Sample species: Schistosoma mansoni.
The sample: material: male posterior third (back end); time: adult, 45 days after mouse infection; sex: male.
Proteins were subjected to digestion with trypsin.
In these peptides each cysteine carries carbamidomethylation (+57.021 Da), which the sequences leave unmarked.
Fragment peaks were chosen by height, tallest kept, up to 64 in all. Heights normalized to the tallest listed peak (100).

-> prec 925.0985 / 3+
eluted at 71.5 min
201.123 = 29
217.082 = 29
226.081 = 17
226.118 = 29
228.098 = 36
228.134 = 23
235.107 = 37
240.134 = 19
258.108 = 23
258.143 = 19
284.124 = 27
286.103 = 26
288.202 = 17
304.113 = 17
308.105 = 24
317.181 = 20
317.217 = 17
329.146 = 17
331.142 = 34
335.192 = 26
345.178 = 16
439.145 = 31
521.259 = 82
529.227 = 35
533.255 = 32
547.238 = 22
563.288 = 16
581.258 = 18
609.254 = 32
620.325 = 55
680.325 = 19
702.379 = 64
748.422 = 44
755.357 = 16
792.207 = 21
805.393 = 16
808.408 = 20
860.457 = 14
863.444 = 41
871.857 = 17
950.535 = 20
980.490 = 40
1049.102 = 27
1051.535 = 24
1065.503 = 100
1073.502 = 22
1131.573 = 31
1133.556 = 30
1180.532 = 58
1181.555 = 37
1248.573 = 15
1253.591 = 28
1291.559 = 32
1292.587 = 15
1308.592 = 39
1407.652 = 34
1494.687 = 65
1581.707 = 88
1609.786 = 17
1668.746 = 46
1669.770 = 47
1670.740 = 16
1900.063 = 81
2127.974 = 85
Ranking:
* VSDTSGVTGSTLSSSVQDSDDKVGETSK - 0.99
Precursor error: -1.7 ppm; Species: Schistosoma mansoni
Ions assigned:
y3: 335.192
y5: 521.259
y6: 620.325
y7: 748.422
y8: 863.444
y10: 1065.503
y10(2+): 533.255
y11: 1180.532
y12: 1308.592
y13: 1407.652
y14: 1494.687
y15: 1581.707
y16: 1668.746
y21: 2127.974
b6: 547.238
y3-H2O: 317.181
y12-NH3: 1291.559
b3-H2O: 284.124
b6-H2O: 529.227
int. VT: 201.123
int. DT: 217.082
int. VQ: 228.134
int. GVT-H2O: 240.134
int. GVT: 258.143
int. SDT-H2O: 286.103
int. SDT: 304.113
int. TSGV: 345.178